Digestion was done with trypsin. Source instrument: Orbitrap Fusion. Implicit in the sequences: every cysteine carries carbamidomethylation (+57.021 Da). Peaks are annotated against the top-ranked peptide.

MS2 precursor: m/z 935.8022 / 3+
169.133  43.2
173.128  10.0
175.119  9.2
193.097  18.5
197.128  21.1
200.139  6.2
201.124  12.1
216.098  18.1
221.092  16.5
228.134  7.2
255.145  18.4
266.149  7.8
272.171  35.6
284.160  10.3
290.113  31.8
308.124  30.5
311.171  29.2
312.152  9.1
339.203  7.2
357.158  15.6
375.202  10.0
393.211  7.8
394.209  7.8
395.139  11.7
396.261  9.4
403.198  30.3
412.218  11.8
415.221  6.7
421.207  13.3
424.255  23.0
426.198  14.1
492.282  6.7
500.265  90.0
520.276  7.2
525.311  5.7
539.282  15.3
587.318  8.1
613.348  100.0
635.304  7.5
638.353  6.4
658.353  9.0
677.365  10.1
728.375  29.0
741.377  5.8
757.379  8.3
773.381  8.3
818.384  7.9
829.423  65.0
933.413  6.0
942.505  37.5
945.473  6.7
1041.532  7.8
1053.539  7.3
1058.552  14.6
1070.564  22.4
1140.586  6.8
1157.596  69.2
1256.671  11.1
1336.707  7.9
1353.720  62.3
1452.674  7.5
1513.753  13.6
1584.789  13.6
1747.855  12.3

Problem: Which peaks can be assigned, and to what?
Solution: 175.119 = y1 | 272.171 = y2 | 500.265 = y4 | 613.348 = y5 | 728.375 = y6 | 829.423 = y7 | 942.505 = y8 | 1070.564 = y9 | 1157.596 = y10 | 1256.671 = y11 | 1353.720 = y12 | 677.365 = y12(2+) | 1513.753 = y13 | 757.379 = y13(2+) | 1584.789 = y14 | 1747.855 = y15 | 221.092 = b2 | 308.124 = b3 | 421.207 = b4 | 520.276 = b5 | 635.304 = b6 | 945.473 = b9 | 1058.552 = b10 | 1452.674 = b13 | 255.145 = y2-NH3 | 1053.539 = y9-NH3 | 290.113 = b3-H2O | 403.198 = b4-H2O | 1041.532 = b10-NH3 | 193.097 = a2 | 393.211 = a4 | 492.282 = a5 | 169.133 = internal PV-CO | 173.128 = internal SI-CO | 197.128 = internal PV | 200.139 = internal NI-CO | 201.124 = internal SI | 216.098 = internal SQ | 228.134 = internal NI | 266.149 = internal PVS-H2O | 284.160 = internal PVS | 311.171 = internal PVN | 357.158 = internal CPV | 395.139 = internal YAC | 412.218 = internal PVSQ | 415.221 = internal SIVD | 424.255 = internal PVNI | 426.198 = internal DPVN | 587.318 = internal PVNIY | 658.353 = internal PVNIYA

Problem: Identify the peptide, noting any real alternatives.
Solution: GYSIVDPVNIYACPVSQLTDLPMPR (prob. 99%)